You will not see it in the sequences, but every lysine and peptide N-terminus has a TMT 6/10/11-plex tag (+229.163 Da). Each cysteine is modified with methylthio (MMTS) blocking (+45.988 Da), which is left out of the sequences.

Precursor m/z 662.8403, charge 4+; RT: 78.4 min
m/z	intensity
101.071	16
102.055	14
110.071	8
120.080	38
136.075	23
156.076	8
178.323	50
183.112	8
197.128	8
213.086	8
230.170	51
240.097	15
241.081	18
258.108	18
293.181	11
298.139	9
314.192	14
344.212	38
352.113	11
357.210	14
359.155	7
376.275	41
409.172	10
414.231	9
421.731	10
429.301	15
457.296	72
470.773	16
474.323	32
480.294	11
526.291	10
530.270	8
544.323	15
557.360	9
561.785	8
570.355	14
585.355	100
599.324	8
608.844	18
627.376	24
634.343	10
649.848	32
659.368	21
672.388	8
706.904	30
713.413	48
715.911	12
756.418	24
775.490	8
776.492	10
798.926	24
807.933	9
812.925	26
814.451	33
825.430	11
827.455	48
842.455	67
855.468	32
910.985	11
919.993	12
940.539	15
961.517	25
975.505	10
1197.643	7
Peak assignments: y1 at 156.08, y3 at 570.36, y4 at 627.38, y4++ at 314.19, y5 at 756.42, y6 at 827.46, y6++ at 414.23, y7 at 940.54, y7++ at 470.77, y9 at 1197.64, y9++ at 599.32, y10++ at 649.85, b1 at 344.21, b2 at 457.30, b3 at 585.36, b4 at 713.41, b5 at 842.46, y8-NH3++ at 526.29, b5-NH3 at 825.43, a2 at 429.30, a3 at 557.36, internal QE-H2O at 240.10, internal QE at 258.11, internal TEQ at 359.16, imm Q at 101.07, imm E at 102.06, imm H at 110.07, tag ion at 230.17
Best candidate: NLQQEIS(+79.97)DLTEQIAEGGKH
Posterior probability: 98%
Modifications: phosphorylation on S7; Molecular formula: C104[13C]8H185N28[15N]2O41P; Calculated monoisotopic mass: 2647.3260 Da; Precursor error: +2.3 ppm; Observed mass: 2647.332 Da; Peptide ends: one end was not made by the enzyme

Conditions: Species sampled: Mus musculus. The sample: strain: C57BL/6J; material: quadriceps muscle; extract: TiO2 phosphopeptide enrichment (acetyl-lysine flow-through); sex: female; mixed groups: young, aged, aged + Corylin, pooled reference. Digestion protease: trypsin. Which instrument? Orbitrap Fusion Lumos.